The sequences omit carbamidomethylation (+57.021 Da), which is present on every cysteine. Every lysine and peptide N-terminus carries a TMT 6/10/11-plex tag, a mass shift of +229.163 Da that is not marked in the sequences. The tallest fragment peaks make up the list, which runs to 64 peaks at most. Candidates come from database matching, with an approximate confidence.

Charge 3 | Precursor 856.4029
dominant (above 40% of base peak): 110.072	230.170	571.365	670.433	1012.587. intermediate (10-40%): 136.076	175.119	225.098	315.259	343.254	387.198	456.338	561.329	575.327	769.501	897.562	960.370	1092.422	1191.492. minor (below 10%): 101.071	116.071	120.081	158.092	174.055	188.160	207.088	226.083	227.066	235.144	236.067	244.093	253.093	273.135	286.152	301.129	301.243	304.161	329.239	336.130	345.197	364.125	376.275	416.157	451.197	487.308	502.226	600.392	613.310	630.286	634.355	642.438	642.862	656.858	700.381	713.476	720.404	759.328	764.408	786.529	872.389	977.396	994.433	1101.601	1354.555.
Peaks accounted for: imm. Q (101.07), imm. H (110.07), imm. Y (136.08), y1-NH3 (158.09), y1 (175.12), int(DH-CO) (225.10), whole tag (230.17), int(QD) (244.09), int(DH) (253.09), int(HY-CO) (273.14), y2-H2O (286.15), int(HY) (301.13), y2 (304.16), a1 (315.26), b1 (343.25), y3-CH4SO (387.20), int(DHY) (416.16), y3 (451.20), b2 (456.34), y4-CH4SO (502.23), b3 (571.37), b8^2+ (575.33), y5-CH4SO (630.29), a4 (642.44), b9^2+ (656.86), b4 (670.43), y6-CH4SO (759.33), b5 (769.50), b6 (897.56), y7-CH4SO (977.40), b7 (1012.59), y8-CH4SO (1092.42), y9-CH4SO (1191.49), y10-CH4SO (1354.56)
Best candidate: IIDVVQDHYVDW[Dioxidation]EQDM[Oxidation]ER - 0.80
Observed mass: 2566.187 Da

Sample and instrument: This sample is of Mus musculus origin. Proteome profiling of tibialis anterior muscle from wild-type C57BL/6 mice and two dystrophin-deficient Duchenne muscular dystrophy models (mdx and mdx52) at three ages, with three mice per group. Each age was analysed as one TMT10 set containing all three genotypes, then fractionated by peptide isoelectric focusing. Recorded for this sample: strain: C57BL/6 background; material: tibialis anterior muscle; health: mixed: healthy and Duchenne muscular dystrophy models; time: 80 weeks of age; multiplexed genotypes: wild type, mdx, mdx52 (3 mice each); fraction: IEF fraction 14. The peptides come from proteins digested with trypsin. Instrument = Q Exactive; fragmentation = HCD.